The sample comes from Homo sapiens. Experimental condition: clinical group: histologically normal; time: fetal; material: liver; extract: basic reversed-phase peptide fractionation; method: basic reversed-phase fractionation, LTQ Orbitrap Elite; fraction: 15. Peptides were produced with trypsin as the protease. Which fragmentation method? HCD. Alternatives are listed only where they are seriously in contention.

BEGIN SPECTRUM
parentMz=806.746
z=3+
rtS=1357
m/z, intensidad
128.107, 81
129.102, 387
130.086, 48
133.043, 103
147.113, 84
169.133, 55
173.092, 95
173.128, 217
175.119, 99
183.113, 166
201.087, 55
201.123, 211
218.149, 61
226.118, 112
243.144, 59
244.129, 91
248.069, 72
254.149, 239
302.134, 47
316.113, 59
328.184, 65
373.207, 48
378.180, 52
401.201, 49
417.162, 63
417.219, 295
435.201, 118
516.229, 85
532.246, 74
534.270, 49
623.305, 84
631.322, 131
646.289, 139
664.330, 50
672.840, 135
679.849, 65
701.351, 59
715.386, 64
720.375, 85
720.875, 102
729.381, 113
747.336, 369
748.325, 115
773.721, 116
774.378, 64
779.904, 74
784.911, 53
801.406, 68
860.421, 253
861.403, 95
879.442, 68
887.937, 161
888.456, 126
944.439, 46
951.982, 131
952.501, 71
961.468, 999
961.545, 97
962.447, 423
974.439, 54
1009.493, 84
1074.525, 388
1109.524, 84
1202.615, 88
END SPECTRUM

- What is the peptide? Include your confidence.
  VTAEDKGTGN(deam)KNKITITNDQNR (fairly high, 90%); else VTAEDKGTGNKN(deam)KITITNDQNR (very low, 10%)
The peaks do not settle the modification site.

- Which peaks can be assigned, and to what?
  {"173.092": "int TA", "173.128": "a2", "175.119": "y1", "183.113": "b2-H2O", "201.087": "int AE", "201.123": "b2", "243.144": "int KN", "244.129": "int DK", "254.149": "b3-H2O", "302.134": "int TAE", "316.113": "int AED", "373.207": "a4", "401.201": "b4", "417.162": "int TAED", "417.219": "y3", "516.229": "b5", "532.246": "y4", "646.289": "y5", "664.330": "b13-NH3++", "672.840": "b13++", "701.351": "b7", "720.375": "b14-H2O++", "720.875": "b14-NH3++", "729.381": "b14++", "747.336": "y6", "773.721": "y21+++", "779.904": "b15++", "860.421": "y7", "879.442": "y16-NH3++", "944.439": "y8-NH3", "961.468": "y8", "974.439": "b10"}